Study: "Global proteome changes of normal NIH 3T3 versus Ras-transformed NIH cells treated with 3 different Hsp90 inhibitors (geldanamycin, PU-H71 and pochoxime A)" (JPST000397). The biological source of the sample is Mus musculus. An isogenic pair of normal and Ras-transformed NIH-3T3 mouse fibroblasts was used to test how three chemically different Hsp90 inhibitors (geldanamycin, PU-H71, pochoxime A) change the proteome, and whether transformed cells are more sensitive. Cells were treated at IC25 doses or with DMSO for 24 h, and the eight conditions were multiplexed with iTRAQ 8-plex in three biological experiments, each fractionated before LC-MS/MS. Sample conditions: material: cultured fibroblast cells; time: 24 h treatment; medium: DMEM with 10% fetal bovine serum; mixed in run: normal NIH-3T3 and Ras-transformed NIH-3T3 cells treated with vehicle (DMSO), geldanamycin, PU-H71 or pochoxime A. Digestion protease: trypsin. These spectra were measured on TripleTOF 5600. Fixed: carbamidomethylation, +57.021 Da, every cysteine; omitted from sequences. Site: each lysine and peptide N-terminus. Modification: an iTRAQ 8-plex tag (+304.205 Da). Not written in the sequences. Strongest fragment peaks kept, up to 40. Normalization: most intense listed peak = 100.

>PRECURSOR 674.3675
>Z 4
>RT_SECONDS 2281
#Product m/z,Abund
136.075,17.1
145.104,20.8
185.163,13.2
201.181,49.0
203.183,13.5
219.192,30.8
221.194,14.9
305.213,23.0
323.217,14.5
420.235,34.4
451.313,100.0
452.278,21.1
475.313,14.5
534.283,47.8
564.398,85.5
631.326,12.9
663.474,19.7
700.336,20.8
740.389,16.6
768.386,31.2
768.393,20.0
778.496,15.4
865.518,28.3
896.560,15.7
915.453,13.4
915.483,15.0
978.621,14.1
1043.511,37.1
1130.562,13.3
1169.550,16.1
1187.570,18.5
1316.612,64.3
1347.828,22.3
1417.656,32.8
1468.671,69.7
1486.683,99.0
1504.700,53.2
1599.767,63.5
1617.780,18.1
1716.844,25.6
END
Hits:
  DNPHFQSGETSIVISDVLK	99%
PTMs: only the fixed ones; Chemical formula: C105[13C]14H192N30[15N]2O38; Error: -2.8 ppm; Intensity explained: 71%; Bond coverage: 18 of 18; Neutral mass: 2693.441 Da; Order not shown by the fragments: none
Ion assignments: 451.313: y1, 564.398: y2, 663.474: y3, 778.496: y4, 865.518: y5, 978.621: y6, 420.235: b1, 534.283: b2, 631.326: b3, 768.393: b4, 915.453: b5, 1043.511: b6, 1130.562: b7, 1187.570: b8, 1316.612: b9, 1417.656: b10, 1504.700: b11, 1617.780: b12, 1716.844: b13, 915.483: b14^2, 1169.550: b8-H2O, 700.336: b10-H2O^2, 1486.683: b11-H2O, 1599.767: b12-H2O, 305.213: intact tag